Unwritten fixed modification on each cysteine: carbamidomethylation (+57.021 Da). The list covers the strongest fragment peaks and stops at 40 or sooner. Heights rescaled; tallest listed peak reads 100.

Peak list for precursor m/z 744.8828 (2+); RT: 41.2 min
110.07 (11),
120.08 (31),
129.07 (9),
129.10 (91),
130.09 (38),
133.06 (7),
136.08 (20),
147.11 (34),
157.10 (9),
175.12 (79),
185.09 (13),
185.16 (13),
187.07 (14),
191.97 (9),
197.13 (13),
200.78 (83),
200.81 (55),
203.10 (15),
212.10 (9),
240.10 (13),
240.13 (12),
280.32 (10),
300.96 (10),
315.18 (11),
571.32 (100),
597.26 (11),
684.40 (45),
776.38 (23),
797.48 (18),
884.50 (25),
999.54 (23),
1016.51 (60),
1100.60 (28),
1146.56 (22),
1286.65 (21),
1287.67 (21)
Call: TTGETDSLIPAIDR
ID confidence: very strong
Molecular formula: C62H105N17O25
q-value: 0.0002
Protein match: Collagen alpha-1(I) chain (LOC552446, A0A7M7R8S8)
Protein positions: 934-947
Organism: Apis mellifera
Observed mass: 1487.751 Da
Residues whose order the peaks leave open: G3-E4, P10-D13
Explained peaks: 175.12 [y1], 185.09 [b2-H2O], 203.10 [b2], 571.32 [y5], 684.40 [y6], 797.48 [y7], 884.50 [y8], 999.54 [y9], 1100.60 [y10], 1286.65 [y12]

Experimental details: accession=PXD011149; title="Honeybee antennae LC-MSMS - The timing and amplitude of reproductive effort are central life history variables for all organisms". The sample derives from Apis mellifera. The study asks why honey bees selected for royal jelly production raise far more queens, focusing on sensory differences in nurse bees. Antennal proteomes of nurse bees from unselected Italian bees and royal jelly bees (3 colonies each) were compared by label-free quantification. The protease used was trypsin. For these measurements the instrument was Q Exactive.